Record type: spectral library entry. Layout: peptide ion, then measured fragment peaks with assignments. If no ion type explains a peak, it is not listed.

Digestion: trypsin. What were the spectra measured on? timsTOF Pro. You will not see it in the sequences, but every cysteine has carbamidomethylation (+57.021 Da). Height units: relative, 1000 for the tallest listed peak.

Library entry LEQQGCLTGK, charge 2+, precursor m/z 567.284
305.1829/517 = y3
400.2599/142 = y4-H2O
418.2631/214 = y4
481.2375/188 = b4-H2O
539.2438/136 = b5-NH3
578.2963/584 = y5
635.3181/563 = y6
716.3047/124 = b6
745.3660/177 = y7-H2O
763.3763/320 = y7
873.4121/1000 = y8-H2O
891.4406/227 = y8
1003.4514/126 = y9-NH3
1020.4727/304 = y9
Match confidence: 99%

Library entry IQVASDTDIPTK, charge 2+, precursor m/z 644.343
242.1528/336 = b2
341.2148/288 = b3
345.2128/589 = y3
458.3017/140 = y4
789.3977/262 = y7
830.3786/149 = b8
876.4278/734 = y8
947.4728/763 = y9
1046.5337/1000 = y10
1157.5681/215 = y11-NH3
Match confidence: 99%

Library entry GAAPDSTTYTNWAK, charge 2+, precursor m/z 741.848
300.1206/23 = internal-PDS
481.2051/16 = b6-H2O
518.2697/44 = y4
619.3195/58 = y5
633.2948/24 = y11-H2O(2+)
633.7922/50 = y11-NH3(2+)
668.8080/25 = y12-H2O(2+)
683.3085/19 = b8-H2O
732.8389/18 = p-H2O(2+)
782.3831/169 = y6
883.4308/155 = y7
984.4756/117 = y8
1071.5057/171 = y9
1169.5254/19 = y10-NH3
1186.5409/136 = y10
1283.5894/1000 = y11
1354.6310/148 = y12
Match confidence: 99%

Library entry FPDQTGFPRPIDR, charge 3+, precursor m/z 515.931
244.0916/47 = internal-DQ
368.7074/50 = y6-NH3(2+)
377.2192/80 = y6(2+)
450.7573/67 = y7(2+)
500.2810/272 = y4
529.7907/208 = y9(2+)
579.3256/60 = internal-PRPID
593.8196/198 = y10(2+)
736.4096/362 = y6-NH3
940.5013/113 = y8-NH3
957.5269/232 = y8
1041.5380/40 = y9-NH3
1169.6124/356 = y10-NH3
1301.6515/1000 = y11
1398.7074/519 = y12
Match confidence: 99%